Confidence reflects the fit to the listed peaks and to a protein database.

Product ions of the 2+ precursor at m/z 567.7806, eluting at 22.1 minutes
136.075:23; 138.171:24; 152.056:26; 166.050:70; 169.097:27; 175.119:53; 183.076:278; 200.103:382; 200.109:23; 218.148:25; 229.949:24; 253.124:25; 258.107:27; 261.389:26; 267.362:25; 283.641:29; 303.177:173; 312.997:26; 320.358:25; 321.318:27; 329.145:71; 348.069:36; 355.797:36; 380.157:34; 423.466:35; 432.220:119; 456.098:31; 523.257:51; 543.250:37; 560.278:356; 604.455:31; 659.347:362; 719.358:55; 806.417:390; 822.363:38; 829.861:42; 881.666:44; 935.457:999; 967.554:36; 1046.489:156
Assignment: AQEFVQEGAR
Match probability: 0.99
Competing matches: nothing close
Mods: none | Calculated mass: 1133.5465 Da | Mass error: +0.1 ppm | Intensity explained: 80% | Bonds covered: 7 of 9 | Protein: Phosphomethylpyrimidine synthase (thiC, A0A2K8U7H0) | Residues: 616-625 | Organism: Candidatus Thiodictyon | Neutral mass: 1133.547 Da | Residues whose order the peaks leave open: A1-Q2, G8-A9
Peak annotations:
136.075:23 [none]; 138.171:24 [none]; 152.056:26 [none]; 166.050:70 [none]; 169.097:27 [none]; 175.119:53 [y1]; 183.076:278 [b2-NH3]; 200.103:382 [b2]; 200.109:23 [none]; 218.148:25 [none]; 229.949:24 [none]; 253.124:25 [none]; 258.107:27 [int(QE)]; 261.389:26 [none]; 267.362:25 [none]; 283.641:29 [none]; 303.177:173 [y3]; 312.997:26 [none]; 320.358:25 [none]; 321.318:27 [none]; 329.145:71 [b3]; 348.069:36 [none]; 355.797:36 [none]; 380.157:34 [none]; 423.466:35 [none]; 432.220:119 [y4]; 456.098:31 [none]; 523.257:51 [y9-H2O++]; 543.250:37 [y5-NH3]; 560.278:356 [y5]; 604.455:31 [none]; 659.347:362 [y6]; 719.358:55 [none]; 806.417:390 [y7]; 822.363:38 [none]; 829.861:42 [none]; 881.666:44 [none]; 935.457:999 [y8]; 967.554:36 [none]; 1046.489:156 [y9-NH3]

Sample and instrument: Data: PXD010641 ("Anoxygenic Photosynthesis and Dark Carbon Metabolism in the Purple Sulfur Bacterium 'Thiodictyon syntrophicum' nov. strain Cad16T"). The sample is from Candidatus Thiodictyon syntrophicum str. Cad16. Sample conditions: strain: Cad16T; genome: GCA_002813775.1; material: cells from in situ dialysis bag culture; medium: autotrophic Pfennig's medium II; setting: Lake Cadagno chemocline, in situ. Proteolysis: trypsin. Instrument used: Q Exactive. Fragmentation used: HCD.